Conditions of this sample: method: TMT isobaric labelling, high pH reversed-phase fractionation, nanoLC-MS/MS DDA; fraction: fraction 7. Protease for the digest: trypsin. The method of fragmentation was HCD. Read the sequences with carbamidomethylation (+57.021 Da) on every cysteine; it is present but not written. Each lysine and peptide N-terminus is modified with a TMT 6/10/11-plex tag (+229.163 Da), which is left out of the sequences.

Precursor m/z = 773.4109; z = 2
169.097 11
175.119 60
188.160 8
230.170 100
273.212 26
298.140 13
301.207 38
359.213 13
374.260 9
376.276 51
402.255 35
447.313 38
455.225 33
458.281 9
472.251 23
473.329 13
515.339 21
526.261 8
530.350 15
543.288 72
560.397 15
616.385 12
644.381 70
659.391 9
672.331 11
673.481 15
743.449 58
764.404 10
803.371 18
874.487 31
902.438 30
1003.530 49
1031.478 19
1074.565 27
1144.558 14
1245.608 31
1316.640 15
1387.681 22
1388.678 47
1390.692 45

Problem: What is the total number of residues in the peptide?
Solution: 12 residues.

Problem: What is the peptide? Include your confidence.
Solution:
#1 ATLEVMEAPAER, 0.99

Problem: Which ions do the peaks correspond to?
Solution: 175.119: y1; 472.251: y4; 543.288: y5; 672.331: y6; 803.371: y7; 902.438: y8; 1031.478: y9; 1144.558: y10; 1245.608: y11; 301.207: b1; 402.255: b2; 515.339: b3; 644.381: b4; 743.449: b5; 874.487: b6; 1003.530: b7; 1074.565: b8; 455.225: y4-NH3; 526.261: y5-NH3; 273.212: a1; 374.260: a2; 616.385: a4; 764.404: precursor-H2O^2+; 169.097: int(AP); 298.140: int(EAP); 230.170: whole tag

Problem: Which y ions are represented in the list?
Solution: y1, y4, y5, y6, y7, y8, y9, y10 and y11.

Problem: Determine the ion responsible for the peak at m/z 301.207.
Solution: m/z: 301.207 | Ion: b1 | Description: the first residue (A), charge 1+

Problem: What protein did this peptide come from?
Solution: L-threonine 3-dehydrogenase, mitochondrial (Tdh, Q8K3F7, Mus musculus), residues 274 to 285.

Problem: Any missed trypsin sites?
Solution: None.